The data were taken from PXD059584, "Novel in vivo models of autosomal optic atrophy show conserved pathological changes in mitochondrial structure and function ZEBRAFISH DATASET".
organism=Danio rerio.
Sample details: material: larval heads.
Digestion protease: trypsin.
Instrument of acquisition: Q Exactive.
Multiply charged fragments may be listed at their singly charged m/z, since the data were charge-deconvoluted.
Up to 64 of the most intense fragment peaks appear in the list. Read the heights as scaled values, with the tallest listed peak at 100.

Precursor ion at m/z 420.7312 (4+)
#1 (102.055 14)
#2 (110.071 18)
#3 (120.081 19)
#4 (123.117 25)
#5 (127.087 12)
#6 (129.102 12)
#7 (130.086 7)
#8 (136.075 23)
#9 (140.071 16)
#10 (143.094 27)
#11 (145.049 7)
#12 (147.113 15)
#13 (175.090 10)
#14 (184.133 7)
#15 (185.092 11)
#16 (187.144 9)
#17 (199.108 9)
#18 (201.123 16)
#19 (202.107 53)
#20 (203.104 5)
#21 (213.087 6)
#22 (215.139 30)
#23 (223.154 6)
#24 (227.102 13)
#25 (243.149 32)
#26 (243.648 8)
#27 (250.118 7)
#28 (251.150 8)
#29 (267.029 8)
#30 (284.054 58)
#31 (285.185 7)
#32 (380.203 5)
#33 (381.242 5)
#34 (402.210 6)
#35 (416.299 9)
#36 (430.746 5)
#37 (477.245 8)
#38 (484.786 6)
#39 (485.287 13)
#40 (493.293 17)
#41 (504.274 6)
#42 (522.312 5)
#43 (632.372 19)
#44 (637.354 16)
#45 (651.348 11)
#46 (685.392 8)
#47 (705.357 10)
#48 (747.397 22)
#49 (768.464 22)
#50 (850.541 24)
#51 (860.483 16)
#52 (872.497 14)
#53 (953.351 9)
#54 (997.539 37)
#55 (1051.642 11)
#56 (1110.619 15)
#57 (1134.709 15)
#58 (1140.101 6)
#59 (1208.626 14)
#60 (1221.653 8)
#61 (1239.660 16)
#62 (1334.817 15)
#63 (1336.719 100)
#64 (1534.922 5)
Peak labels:
immonium E: 102.055
immonium H: 110.071
y1-H2O: 129.102
y1-NH3: 130.086
y1: 147.113
a2: 215.139
y3: 416.299
y7 2+: 430.746
internal-PEIH: 477.245
y5: 632.372
internal-PEIHLD: 705.357
y6: 747.397
y7: 860.483
y8: 997.539
y9: 1110.619
y10-H2O: 1221.653
y10: 1239.660
y11: 1336.719
Plausible peptides:
* LETPEIHLDSELRK - 99%
Modifications: none; Error: +4.0 ppm; Share of listed intensity explained: 36%; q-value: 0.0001; Neutral mass: 1678.896 Da